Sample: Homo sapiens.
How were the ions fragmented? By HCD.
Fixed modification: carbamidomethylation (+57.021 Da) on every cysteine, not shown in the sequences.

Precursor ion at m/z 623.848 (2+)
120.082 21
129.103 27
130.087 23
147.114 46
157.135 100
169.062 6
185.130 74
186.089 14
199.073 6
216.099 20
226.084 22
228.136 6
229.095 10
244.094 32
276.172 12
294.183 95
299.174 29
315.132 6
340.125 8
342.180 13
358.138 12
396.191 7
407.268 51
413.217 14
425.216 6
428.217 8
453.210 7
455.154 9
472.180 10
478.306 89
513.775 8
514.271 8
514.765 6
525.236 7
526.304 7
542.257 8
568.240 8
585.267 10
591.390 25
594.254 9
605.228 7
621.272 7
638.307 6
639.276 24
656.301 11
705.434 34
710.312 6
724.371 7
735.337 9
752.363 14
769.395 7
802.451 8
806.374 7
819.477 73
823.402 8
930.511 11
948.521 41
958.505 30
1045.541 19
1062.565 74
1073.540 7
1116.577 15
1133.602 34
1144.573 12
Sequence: LANENNIALFK
Probability: 0.99
Explained intensity: 85%; Protein: Ran-binding protein 6 (RANBP6, O60518); Location: 210-220; Protein's organism: Homo sapiens; Neutral mass: 1245.681 Da; Residues the ladder does not order: none
Peak annotations: Imm-F = 120.08; y1-H2O = 129.10; y1-NH3 = 130.09; y1 = 147.11; a2 = 157.14; b2 = 185.13; internal-AN = 186.09; internal-NE-CO = 216.10; internal-NE-H2O = 226.08; internal-NI = 228.14; internal-NN = 229.10; internal-NE = 244.09; y2-H2O = 276.17; y2 = 294.18; b3 = 299.17; internal-ANE = 315.13; internal-NEN-H2O = 340.13; internal-NNI = 342.18; internal-NEN = 358.14; y3 = 407.27; internal-NNIA = 413.22; b4 = 428.22; internal-NENN = 472.18; y4 = 478.31; b5-NH3 = 525.24; b5 = 542.26; y5 = 591.39; b6-NH3 = 639.28; b6 = 656.30; y6 = 705.43; b7-NH3 = 752.36; b7 = 769.40; y7-NH3 = 802.45; y7 = 819.48; b8-NH3 = 823.40; y8-H2O = 930.51; y8 = 948.52; y9-NH3 = 1045.54; y9 = 1062.57; y10-NH3 = 1116.58; y10 = 1133.60